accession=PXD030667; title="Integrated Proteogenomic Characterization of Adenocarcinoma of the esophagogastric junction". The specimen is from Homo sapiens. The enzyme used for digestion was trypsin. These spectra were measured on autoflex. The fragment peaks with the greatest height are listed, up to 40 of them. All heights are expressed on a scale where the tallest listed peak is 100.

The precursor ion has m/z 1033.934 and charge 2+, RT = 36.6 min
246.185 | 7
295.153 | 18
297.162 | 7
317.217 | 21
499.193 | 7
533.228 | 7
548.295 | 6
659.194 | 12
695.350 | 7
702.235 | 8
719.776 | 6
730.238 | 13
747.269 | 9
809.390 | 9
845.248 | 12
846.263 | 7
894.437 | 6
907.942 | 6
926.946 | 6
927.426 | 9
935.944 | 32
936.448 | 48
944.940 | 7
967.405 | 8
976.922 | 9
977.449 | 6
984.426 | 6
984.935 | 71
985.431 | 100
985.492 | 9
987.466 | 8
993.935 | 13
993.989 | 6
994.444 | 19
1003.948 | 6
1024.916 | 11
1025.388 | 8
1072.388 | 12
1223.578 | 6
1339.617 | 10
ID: RS(ph)S(ph)PAADVQGENFC(cam)AAVK (prob. 90%)
Modified residues: phosphorylation on S2, phosphorylation on S3 and carbamidomethylation on C14
Share of listed intensity explained: 53%
Cleavages seen: 9 of 17
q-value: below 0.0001
Order not shown by the fragments: R1-A5, V8-Q9, G10-E11, C14-A15, V17-K18
Peak assignments:
precursor-H3PO4++ isotope 985.431
precursor-H3PO4++ 984.935
y3 317.217
b6 730.238
b7 845.248
b9 1072.388
b5 659.194
precursor-H2O++ 1024.916
y7 809.390
b7-H3PO4 747.269
a6 702.235
y2 246.185
y6 695.350
y9-H2O 977.449
y5 548.295